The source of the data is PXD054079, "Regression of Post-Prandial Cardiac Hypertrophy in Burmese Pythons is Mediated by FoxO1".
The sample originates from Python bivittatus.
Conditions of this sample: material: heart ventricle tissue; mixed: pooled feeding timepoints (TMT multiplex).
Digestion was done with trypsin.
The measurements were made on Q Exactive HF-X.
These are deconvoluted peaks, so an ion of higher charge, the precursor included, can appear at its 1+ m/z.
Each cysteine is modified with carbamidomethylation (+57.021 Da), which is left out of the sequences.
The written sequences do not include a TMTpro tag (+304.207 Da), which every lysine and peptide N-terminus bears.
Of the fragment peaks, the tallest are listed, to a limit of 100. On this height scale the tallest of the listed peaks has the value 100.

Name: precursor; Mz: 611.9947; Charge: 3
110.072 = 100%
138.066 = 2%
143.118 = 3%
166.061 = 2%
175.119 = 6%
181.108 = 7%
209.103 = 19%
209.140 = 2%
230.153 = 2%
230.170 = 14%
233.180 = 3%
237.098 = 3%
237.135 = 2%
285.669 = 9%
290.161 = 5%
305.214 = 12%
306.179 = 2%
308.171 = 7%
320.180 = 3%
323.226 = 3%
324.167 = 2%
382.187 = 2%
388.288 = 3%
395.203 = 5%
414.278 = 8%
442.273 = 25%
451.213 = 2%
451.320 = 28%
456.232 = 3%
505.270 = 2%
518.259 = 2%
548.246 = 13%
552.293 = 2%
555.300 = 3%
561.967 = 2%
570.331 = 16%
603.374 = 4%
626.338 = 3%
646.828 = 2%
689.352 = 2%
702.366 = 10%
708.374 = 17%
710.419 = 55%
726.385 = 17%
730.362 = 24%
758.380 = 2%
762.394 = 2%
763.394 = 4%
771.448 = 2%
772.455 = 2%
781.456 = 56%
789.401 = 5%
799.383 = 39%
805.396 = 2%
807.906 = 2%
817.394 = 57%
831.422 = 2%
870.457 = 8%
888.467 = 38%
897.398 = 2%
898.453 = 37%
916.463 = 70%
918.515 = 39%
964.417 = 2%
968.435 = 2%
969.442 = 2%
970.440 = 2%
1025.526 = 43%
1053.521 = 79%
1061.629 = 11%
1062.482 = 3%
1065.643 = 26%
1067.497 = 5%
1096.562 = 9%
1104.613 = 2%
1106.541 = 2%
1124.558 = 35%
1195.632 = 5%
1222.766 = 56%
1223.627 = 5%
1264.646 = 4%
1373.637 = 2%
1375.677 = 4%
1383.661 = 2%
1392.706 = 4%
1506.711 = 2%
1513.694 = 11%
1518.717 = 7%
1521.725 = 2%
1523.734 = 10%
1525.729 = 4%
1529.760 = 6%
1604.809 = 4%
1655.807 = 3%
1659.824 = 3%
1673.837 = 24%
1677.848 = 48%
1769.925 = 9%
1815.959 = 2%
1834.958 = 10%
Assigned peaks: 110.072 immonium H, 1053.521 b6, 916.463 b5, 817.394 b4, 781.456 y4, 710.419 y3, 1025.526 a6, 799.383 b4-H2O, 918.515 y5, 888.467 a5, 898.453 b5-H2O, 1124.558 b7, 451.320 y1, 442.273 b1, 730.362 b3, 209.103 internal HA, 570.331 b2, 305.214 intact tag, 702.366 a3, 1096.562 a7, 285.669 b2^2, 414.278 a1, 308.171 internal VHA, 181.108 internal HA-CO, 1223.627 b8, 789.401 a4, 395.203 internal SVHA, 1195.632 a8, 1264.646 y8, 1375.677 y9-NH3, 1392.706 y9, 518.259 b6-H2O^2, 1383.661 b9, 1106.541 b7-H2O, 209.140 internal VH-CO, 1104.613 y7, 306.179 y2^2, 324.167 internal SVH, 237.135 internal VH
Proposed sequence: HQCSVHAVCK
P(correct): 99%
Modified residues: only the fixed ones
Theoretical neutral mass: 1832.9635 Da
Mass error: -0.7 ppm
Explained intensity: 68%
Bond coverage: 9 of 9
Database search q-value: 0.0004
Protein match: Nidogen-1 (NID1, A0A9F2R418)
Residues: 401-410
Species: Python bivittatus
Measured neutral mass: 1832.962 Da